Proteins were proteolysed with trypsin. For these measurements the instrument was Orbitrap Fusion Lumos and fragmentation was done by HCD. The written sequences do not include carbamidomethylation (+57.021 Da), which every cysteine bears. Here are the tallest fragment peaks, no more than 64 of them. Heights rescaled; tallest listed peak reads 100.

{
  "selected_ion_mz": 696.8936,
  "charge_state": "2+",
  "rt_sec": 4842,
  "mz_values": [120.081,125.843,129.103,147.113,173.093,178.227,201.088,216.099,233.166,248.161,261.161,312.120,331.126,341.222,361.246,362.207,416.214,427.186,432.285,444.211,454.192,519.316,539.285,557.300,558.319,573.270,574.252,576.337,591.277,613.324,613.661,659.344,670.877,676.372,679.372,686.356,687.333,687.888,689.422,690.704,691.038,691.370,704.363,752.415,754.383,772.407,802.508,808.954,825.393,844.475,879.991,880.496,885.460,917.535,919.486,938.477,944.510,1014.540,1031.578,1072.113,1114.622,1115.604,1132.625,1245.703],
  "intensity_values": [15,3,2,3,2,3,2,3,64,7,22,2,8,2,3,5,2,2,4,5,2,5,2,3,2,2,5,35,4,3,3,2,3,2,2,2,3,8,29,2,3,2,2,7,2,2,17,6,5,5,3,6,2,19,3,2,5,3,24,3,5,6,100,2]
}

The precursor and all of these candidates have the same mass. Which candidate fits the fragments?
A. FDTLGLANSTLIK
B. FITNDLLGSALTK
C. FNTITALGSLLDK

FITNDLLGSALTK, listed as B. Matches (b and y ions) = 2 for A, 16 for B and 3 for C.

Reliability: secure
Fragment assignments:
120.081: imm. F
129.103: y_1-H2O
147.113: y_1
216.099: internal-TN
233.166: a_2
248.161: y_2
261.161: b_2
331.126: internal-TND
361.246: y_3
362.207: b_3
432.285: y_4
444.211: internal-ITND
519.316: y_5
573.270: b_5-H2O
574.252: b_5-NH3
576.337: y_6
591.277: b_5
676.372: a_6
686.356: b_6-H2O
687.333: b_6-NH3
687.888: precursor-H2O^2
689.422: y_7
704.363: b_6
802.508: y_8
917.535: y_9
1031.578: y_10
1114.622: y_11-H2O
1115.604: y_11-NH3
1132.625: y_11
1245.703: y_12